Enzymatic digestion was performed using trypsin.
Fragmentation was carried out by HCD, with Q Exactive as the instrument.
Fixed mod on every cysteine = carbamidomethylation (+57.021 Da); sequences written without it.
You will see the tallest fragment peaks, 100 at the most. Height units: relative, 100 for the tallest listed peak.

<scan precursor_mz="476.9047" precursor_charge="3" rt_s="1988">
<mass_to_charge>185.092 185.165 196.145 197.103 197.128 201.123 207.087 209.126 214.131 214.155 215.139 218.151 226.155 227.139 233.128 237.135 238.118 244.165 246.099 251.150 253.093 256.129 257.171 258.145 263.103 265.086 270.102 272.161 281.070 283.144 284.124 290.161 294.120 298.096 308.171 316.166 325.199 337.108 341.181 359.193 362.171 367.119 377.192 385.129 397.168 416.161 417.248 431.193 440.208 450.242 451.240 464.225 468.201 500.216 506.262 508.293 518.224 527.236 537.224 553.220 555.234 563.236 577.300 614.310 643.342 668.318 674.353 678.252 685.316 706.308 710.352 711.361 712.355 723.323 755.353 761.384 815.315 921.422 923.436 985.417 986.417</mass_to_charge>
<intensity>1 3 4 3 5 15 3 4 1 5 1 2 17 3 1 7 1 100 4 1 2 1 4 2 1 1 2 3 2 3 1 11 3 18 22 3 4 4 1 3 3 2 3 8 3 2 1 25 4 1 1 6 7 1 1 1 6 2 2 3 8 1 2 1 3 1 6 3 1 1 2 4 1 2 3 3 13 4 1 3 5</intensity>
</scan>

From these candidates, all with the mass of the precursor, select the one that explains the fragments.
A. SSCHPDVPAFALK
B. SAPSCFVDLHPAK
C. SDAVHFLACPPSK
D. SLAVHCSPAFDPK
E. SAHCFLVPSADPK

D. Totals of matched b and y ions: 0 for A, 2 for B, 0 for C, 13 for D and 3 for E.

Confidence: 0.99
Interpreted peaks: 201.123: b2, 226.155: y2-H2O, 227.139: y2-NH3, 238.118: SPA-H2O internal, 244.165: y2, 256.129: SPA internal, 272.161: b3, 308.171: AVH internal, 316.166: PAF internal, 341.181: y3-H2O, 359.193: y3, 367.119: HCS-H2O internal, 385.129: HCS internal, 397.168: VHC internal, 416.161: CSPA internal, 431.193: PAFD internal, 468.201: AVHC internal, 506.262: y4, 508.293: b5, 577.300: y5, 668.318: b6, 674.353: y6, 755.353: b7, 761.384: y7, 921.422: y8, 923.436: b9